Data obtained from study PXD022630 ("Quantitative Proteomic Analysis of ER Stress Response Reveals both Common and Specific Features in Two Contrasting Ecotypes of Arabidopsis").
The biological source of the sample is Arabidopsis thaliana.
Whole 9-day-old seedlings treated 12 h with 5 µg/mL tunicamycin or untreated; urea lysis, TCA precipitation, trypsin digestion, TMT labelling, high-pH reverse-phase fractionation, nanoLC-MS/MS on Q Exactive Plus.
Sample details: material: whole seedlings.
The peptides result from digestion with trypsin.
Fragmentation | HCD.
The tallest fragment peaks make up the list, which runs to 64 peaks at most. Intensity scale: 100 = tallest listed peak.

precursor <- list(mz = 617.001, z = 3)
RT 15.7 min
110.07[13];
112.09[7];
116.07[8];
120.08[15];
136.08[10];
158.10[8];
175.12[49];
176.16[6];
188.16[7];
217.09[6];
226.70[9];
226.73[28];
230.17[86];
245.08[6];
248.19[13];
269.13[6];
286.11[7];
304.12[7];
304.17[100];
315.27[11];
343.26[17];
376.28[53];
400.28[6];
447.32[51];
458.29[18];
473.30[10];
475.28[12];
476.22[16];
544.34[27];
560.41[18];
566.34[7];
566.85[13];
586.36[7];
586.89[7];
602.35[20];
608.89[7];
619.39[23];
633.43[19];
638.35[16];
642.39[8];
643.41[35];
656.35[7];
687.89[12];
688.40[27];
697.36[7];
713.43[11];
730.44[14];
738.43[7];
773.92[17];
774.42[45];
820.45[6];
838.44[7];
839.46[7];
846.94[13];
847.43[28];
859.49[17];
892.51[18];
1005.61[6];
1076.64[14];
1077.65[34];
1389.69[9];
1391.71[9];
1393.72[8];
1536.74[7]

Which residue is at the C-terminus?
That is arginine (R).

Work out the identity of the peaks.
y1 +R = 175.12, y2 +E = 304.17, y4 +GD = 476.22, y9 = 1391.71, b1 +(tmt)-L = 343.26, b2 +D = 458.29, y1-NH3 = 158.10, a1 = 315.27, R-NH3 immonium = 112.09, tag ion = 230.17

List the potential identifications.
(tmt)-LDK(tmt)WEQDGDER (0.99)

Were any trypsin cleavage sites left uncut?
The enzyme failed to cut after K3, giving a count of 1.